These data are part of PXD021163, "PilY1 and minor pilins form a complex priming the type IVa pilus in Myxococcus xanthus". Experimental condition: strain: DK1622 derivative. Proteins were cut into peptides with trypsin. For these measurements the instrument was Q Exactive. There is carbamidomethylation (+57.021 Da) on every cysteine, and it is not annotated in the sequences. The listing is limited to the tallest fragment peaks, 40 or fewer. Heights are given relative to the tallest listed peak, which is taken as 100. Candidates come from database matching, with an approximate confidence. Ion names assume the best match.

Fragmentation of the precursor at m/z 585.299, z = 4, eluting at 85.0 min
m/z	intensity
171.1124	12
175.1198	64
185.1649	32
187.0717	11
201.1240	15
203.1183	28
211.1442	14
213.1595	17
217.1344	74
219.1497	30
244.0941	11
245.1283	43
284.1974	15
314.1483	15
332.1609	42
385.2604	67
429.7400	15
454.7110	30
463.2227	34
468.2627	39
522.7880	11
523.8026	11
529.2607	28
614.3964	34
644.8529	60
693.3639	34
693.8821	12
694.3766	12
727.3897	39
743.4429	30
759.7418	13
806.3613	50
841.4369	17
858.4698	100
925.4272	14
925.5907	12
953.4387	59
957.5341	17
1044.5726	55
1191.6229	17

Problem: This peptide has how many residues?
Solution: Residue count: 19.

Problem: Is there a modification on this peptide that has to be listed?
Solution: Yes. To report: deamidation on N13.

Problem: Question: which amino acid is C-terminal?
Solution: Residue: arginine (R).

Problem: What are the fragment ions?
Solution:
y1	175.1198
internal-PL	211.1442
internal-FP-CO	217.1344
internal-FP	245.1283
internal-PFS-H2O	314.1483
internal-PFS	332.1609
y3	385.2604
y7++	429.7400
y9++	522.7880
b4	529.2607
y5	614.3964
y11++	644.8529
y12++	693.3639
y6	743.4429
b6	806.3613
y7-NH3	841.4369
y7	858.4698
b7	953.4387
y8	957.5341
y9	1044.5726
y10	1191.6229

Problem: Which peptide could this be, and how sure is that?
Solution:
#1 FMLHYNFPPFSVN[Deamidated]ETKPLR	secure

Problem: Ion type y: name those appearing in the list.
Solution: y1, y3, y5, y6, y7, y8, y9, y10, y11 and y12.

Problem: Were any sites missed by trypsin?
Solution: None.

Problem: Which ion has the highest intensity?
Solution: m/z 858.4698, ion y7, the last 7 residues (NETKPLR), charge 1+.

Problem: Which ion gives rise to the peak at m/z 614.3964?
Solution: The ion at m/z 614.3964 is y5, corresponding to the last 5 residues (TKPLR), charge 1+.